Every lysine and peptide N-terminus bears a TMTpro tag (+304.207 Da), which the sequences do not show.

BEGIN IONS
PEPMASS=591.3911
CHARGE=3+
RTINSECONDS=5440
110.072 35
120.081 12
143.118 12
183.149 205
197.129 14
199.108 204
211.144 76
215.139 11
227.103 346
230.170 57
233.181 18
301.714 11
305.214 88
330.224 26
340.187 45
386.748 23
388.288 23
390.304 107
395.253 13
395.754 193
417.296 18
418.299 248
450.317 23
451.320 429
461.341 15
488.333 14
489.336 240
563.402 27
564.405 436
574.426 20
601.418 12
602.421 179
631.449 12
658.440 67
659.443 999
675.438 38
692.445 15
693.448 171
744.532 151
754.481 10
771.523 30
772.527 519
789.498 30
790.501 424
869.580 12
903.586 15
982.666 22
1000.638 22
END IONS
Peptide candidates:
1. IALGIPLPEIK - almost certain, 99%
Modifications: only the fixed ones
Chemical formula: C72[13C]14H148N14[15N]4O20
Theoretical neutral mass: 1771.1468 Da
Precursor mass error: +2.6 ppm
Share of listed intensity explained: 92%
Cleavages seen: 10 of 10
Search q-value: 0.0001
Protein match: Carbamoyl-phosphate synthase [ammonia], mitochondrial (Cps1, Q8C196)
Taxon: Mus musculus
Neutral mass: 1771.151 Da
Stretches of unproven order: none
Explained peaks: 183.149 = internal IP-28, 199.108 = internal PE-28, 211.144 = internal IP, 227.103 = internal PE, 305.214 = tag ion, 340.187 = internal LPE, 386.748 = y4-18(2+), 390.304 = a1, 395.754 = y4(2+), 418.299 = b1, 451.320 = y1, 461.341 = a2, 489.336 = b2, 564.405 = y2, 574.426 = a3, 602.421 = b3, 631.449 = a4, 659.443 = b4, 675.438 = y3-18, 693.448 = y3, 744.532 = a5, 772.527 = b5, 790.501 = y4, 869.580 = b6, 903.586 = y5, 982.666 = b7, 1000.638 = y6

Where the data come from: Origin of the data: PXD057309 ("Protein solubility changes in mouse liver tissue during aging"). Sample species: Mus musculus. Proteins were cut into peptides with trypsin. MS instrument: Orbitrap Exploris 480 | fragmentation: HCD.